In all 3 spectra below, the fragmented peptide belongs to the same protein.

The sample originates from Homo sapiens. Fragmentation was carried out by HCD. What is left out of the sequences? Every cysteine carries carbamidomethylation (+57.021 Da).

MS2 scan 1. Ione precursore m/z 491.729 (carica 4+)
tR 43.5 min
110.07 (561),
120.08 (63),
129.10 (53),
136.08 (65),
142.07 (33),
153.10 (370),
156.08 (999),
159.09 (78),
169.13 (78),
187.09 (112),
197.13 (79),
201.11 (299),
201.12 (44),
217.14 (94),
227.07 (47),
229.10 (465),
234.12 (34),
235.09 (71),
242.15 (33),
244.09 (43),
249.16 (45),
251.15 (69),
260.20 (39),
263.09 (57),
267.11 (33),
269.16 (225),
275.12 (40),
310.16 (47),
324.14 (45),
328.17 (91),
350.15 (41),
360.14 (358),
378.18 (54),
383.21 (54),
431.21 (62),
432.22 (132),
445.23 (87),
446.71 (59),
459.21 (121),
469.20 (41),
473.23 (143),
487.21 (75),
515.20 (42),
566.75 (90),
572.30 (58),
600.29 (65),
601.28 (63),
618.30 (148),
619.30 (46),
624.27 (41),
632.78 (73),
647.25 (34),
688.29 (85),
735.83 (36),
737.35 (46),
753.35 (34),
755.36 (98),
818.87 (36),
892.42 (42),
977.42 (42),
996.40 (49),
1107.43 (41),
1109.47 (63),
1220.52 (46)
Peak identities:
* 110.07 = immonium H
* 136.08 = immonium Y
* 156.08 = y1
* 159.09 = immonium W
* 169.13 = a2
* 197.13 = b2
* 201.11 = int(PM-CO)
* 229.10 = int(PM)
* 235.09 = int(MM-CO)
* 242.15 = int(LQ)
* 244.09 = int(QD)
* 251.15 = y2-H2O
* 263.09 = int(MM)
* 267.11 = int(EH)
* 269.16 = y2
* 275.12 = int(HH)
* 310.16 = b3-H2O
* 324.14 = int(HW)
* 328.17 = b3
* 350.15 = int(WY)
* 360.14 = int(PMM)
* 378.18 = y5 2+
* 431.21 = a4
* 432.22 = y3
* 446.71 = y6 2+
* 459.21 = b4
* 473.23 = int(PMML)
* 487.21 = int(HWY)
* 566.75 = y8-NH3 2+
* 572.30 = b5
* 600.29 = y4-H2O
* 601.28 = int(PMMLQ)
* 618.30 = y4
* 624.27 = y9-NH3 2+
* 632.78 = y9 2+
* 688.29 = y10-NH3 2+
* 753.35 = y11 2+
* 755.36 = y5
* 818.87 = y12 2+
* 892.42 = y6
Rank 1: VPMMLQDQEHHWYLH
Probability correct: 0.99

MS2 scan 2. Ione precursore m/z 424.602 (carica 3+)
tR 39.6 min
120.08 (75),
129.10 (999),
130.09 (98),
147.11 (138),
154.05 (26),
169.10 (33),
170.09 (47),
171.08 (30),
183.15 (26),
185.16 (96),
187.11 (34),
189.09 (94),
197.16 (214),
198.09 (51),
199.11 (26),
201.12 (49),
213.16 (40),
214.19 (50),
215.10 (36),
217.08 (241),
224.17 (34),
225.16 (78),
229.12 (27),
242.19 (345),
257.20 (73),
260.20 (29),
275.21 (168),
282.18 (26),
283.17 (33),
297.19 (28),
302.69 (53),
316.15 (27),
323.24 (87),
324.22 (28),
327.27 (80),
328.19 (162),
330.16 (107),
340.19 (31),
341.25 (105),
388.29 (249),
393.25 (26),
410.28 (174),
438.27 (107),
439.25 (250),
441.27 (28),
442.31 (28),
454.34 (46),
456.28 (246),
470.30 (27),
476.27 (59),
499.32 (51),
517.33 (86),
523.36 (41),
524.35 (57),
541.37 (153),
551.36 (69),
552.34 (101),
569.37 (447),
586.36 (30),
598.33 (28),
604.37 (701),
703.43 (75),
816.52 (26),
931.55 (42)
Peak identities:
* 129.10 = y1-H2O
* 130.09 = y1-NH3
* 147.11 = y1
* 169.10 = int(VS-H2O)
* 185.16 = int(IV-CO)
* 187.11 = int(VS)
* 189.09 = int(SE-CO)
* 201.12 = int(DL-CO)
* 213.16 = int(IV)
* 214.19 = a2
* 215.10 = int(VD)
* 217.08 = int(SE)
* 224.17 = b2-H2O
* 225.16 = b2-NH3
* 229.12 = int(DL)
* 242.19 = b2
* 257.20 = y2-H2O
* 275.21 = y2
* 302.69 = y5 2+
* 316.15 = int(VSE)
* 323.24 = b3-H2O
* 328.19 = int(IVD)
* 330.16 = int(SEL)
* 341.25 = b3
* 388.29 = y3
* 438.27 = b4-H2O
* 439.25 = b4-NH3
* 441.27 = int(IVDL)
* 456.28 = b4
* 499.32 = y4-H2O
* 517.33 = y4
* 541.37 = a5
* 551.36 = b5-H2O
* 552.34 = b5-NH3
* 569.37 = b5
* 586.36 = y5-H2O
* 604.37 = y5
* 703.43 = y6
* 816.52 = y7
* 931.55 = y8
Rank 1: KIVDLVSELKK
Probability correct: 0.99

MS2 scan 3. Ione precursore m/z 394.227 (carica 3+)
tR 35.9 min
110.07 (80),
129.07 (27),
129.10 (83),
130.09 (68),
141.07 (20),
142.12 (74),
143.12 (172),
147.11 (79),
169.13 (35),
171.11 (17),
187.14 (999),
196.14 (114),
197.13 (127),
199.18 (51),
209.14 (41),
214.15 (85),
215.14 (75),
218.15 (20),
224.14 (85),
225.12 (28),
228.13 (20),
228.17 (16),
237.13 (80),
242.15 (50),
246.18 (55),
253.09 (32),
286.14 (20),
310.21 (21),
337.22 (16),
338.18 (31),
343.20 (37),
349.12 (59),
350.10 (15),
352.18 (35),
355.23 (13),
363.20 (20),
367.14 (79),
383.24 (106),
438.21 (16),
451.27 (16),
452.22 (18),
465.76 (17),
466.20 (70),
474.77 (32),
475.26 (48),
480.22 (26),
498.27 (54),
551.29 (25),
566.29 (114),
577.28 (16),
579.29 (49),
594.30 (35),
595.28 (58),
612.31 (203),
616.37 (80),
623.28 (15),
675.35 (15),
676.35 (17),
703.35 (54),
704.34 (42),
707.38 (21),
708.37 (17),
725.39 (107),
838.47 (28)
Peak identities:
* 110.07 = immonium H
* 129.10 = y1-H2O
* 130.09 = y1-NH3
* 147.11 = y1
* 187.14 = a2
* 197.13 = b2-H2O
* 209.14 = int(HV-CO)
* 214.15 = int(IQ-CO)
* 215.14 = b2
* 228.13 = int(IN)
* 228.17 = y2-H2O
* 237.13 = int(HV)
* 242.15 = int(IQ)
* 246.18 = y2
* 253.09 = int(DH)
* 343.20 = b3
* 355.23 = int(IQL)
* 363.20 = y6 2+
* 367.14 = int(NDH)
* 383.24 = y3
* 466.20 = int(NDHV)
* 474.77 = y8-H2O 2+
* 480.22 = int(INDH)
* 498.27 = y4
* 594.30 = y5-H2O
* 595.28 = y5-NH3
* 612.31 = y5
* 707.38 = y6-H2O
* 708.37 = y6-NH3
* 725.39 = y6
* 838.47 = y7
Rank 1: TIQLINDHVK
Probability correct: 0.99

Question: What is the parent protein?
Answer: Kallistatin (SERPINA4, P29622).

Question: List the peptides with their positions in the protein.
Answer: TIQLINDHVK (178-187), KIVDLVSELKK (193-203), VPMMLQDQEHHWYLH (243-257).

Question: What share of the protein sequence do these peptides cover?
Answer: covered=36; length=427 residues; coverage=8%